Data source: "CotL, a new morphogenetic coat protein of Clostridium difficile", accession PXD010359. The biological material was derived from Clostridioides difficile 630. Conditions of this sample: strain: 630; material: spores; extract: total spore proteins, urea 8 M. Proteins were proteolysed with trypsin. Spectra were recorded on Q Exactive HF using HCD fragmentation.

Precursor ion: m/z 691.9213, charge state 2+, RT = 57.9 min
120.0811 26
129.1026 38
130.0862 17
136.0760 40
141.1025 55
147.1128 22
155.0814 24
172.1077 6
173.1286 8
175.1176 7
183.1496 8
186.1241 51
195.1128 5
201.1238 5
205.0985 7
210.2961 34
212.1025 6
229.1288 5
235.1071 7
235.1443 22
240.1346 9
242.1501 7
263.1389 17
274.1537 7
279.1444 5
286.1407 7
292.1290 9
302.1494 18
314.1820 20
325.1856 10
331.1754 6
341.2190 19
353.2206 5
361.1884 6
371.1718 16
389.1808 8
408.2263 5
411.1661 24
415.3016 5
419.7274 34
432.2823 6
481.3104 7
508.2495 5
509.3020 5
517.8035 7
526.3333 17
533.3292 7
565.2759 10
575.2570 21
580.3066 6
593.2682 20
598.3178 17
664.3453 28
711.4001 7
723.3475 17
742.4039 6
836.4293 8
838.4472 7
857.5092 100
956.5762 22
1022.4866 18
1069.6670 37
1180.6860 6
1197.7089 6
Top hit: K[Carbamidomethyl]QLVPNLTTAIK [0.45]; [Carbamidomethyl]-KQLVPNLTTAIK [0.40]
These differ only in where the modification sits.
Source protein: inorganic diphosphatase (ppaC, Q18D73); Species: Clostridioides difficile; Precursor neutral mass: 1381.828 Da
Annotation, taking the likeliest candidate:
120.0811 26 unknown
129.1026 38 y1-H2O+
130.0862 17 y1-NH3+
136.0760 40 unknown
141.1025 55 unknown
147.1128 22 y1+
155.0814 24 unknown
172.1077 6 unknown
173.1286 8 unknown
175.1176 7 unknown
183.1496 8 unknown
186.1241 51 unknown
195.1128 5 unknown
201.1238 5 unknown
205.0985 7 unknown
210.2961 34 unknown
212.1025 6 unknown
229.1288 5 unknown
235.1071 7 unknown
235.1443 22 unknown
240.1346 9 unknown
242.1501 7 unknown
263.1389 17 unknown
274.1537 7 unknown
279.1444 5 unknown
286.1407 7 unknown
292.1290 9 unknown
302.1494 18 unknown
314.1820 20 b2+
325.1856 10 PNL internal
331.1754 6 unknown
341.2190 19 QLV internal
353.2206 5 unknown
361.1884 6 unknown
371.1718 16 unknown
389.1808 8 unknown
408.2263 5 unknown
411.1661 24 unknown
415.3016 5 unknown
419.7274 34 unknown
432.2823 6 y4+
481.3104 7 unknown
508.2495 5 unknown
509.3020 5 unknown
517.8035 7 b9-H2O++
526.3333 17 b4+
533.3292 7 y5+
565.2759 10 unknown
575.2570 21 unknown
580.3066 6 unknown
593.2682 20 unknown
598.3178 17 PNLTTA internal
664.3453 28 unknown
711.4001 7 unknown
723.3475 17 unknown
742.4039 6 unknown
836.4293 8 unknown
838.4472 7 unknown
857.5092 100 y8+
956.5762 22 y9+
1022.4866 18 unknown
1069.6670 37 y10+
1180.6860 6 y11-NH3+
1197.7089 6 y11+